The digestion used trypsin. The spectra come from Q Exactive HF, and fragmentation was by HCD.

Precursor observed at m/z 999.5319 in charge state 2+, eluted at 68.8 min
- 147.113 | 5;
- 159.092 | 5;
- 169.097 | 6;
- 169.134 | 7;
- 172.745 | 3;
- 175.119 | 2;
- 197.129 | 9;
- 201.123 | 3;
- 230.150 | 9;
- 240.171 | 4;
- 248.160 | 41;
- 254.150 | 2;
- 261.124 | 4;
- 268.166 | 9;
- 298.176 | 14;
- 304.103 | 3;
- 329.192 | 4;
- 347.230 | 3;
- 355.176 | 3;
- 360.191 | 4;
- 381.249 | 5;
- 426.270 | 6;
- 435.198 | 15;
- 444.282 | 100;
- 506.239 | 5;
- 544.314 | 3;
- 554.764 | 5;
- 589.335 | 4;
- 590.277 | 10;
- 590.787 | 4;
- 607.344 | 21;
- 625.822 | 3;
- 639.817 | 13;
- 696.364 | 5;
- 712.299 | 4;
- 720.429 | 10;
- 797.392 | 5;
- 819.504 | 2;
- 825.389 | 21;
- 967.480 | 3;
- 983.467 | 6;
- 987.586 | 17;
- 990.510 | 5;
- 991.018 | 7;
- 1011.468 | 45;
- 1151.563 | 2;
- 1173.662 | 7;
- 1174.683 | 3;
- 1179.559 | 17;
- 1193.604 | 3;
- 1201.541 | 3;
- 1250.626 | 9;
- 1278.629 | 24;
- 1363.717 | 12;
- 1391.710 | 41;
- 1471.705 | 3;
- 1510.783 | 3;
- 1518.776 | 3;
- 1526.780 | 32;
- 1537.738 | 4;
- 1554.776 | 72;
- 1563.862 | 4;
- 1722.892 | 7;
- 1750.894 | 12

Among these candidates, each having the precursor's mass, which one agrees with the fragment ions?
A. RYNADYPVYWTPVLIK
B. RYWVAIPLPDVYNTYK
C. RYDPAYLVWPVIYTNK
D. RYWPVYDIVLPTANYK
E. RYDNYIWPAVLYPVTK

It's E: RYDNYIWPAVLYPVTK. Matched b and y ion counts: 1 for A, 1 for B, 3 for C, 1 for D and 23 for E.

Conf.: 99%
Ions assigned: 147.113 = y1, 159.092 = immonium W, 169.097 = int. PA, 169.134 = int. PV-28, 197.129 = int. PV, 201.123 = int. VT, 230.150 = y2-18, 248.160 = y2, 261.124 = int. YP, 268.166 = int. PAV, 298.176 = int. PVT, 347.230 = y3, 355.176 = int. WPA, 360.191 = int. YPV, 381.249 = int. PAVL, 426.270 = y4-18, 435.198 = b3, 444.282 = y4, 544.314 = int. PAVLY, 554.764 = b8^2, 589.335 = y5-18, 590.277 = b9^2, 607.344 = y5, 639.817 = b10^2, 696.364 = b11^2, 712.299 = b5, 720.429 = y6, 797.392 = a6, 819.504 = y7, 825.389 = b6, 983.467 = a7, 987.586 = y9, 991.018 = parent-17^2, 1011.468 = b7, 1151.563 = a9, 1173.662 = y10, 1179.559 = b9, 1250.626 = a10, 1278.629 = b10, 1363.717 = a11, 1391.710 = b11, 1526.780 = a12, 1537.738 = b12-17, 1554.776 = b12, 1563.862 = y13, 1722.892 = a14, 1750.894 = b14